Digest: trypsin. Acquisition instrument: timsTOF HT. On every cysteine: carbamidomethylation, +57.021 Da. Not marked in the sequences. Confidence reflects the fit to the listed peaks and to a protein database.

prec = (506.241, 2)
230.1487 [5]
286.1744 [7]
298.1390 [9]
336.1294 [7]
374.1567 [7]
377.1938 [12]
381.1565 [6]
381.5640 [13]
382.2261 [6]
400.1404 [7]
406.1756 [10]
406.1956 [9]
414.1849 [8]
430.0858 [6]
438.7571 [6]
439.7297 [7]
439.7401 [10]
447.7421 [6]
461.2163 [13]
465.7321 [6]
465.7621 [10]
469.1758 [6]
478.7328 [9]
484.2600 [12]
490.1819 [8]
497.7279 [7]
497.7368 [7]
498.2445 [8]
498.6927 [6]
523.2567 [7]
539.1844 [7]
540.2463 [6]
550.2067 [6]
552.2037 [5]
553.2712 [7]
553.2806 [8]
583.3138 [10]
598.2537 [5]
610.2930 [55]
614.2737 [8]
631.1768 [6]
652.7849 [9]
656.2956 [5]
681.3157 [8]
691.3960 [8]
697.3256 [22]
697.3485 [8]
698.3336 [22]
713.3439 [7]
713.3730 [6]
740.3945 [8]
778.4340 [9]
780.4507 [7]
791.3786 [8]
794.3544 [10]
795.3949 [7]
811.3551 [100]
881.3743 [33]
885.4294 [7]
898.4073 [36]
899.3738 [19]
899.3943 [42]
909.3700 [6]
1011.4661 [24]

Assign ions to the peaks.
b3-NH3+ (298.1390), y8++ (406.1956), parent-NH3++ (497.7368), y5+ (553.2712), y6+ (610.2930), y7+ (697.3256), y8-NH3+ (794.3544), y8+ (811.3551), y9-NH3+ (881.3743), y9+ (898.4073)

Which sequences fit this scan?
ISNSGSGYAR (90%)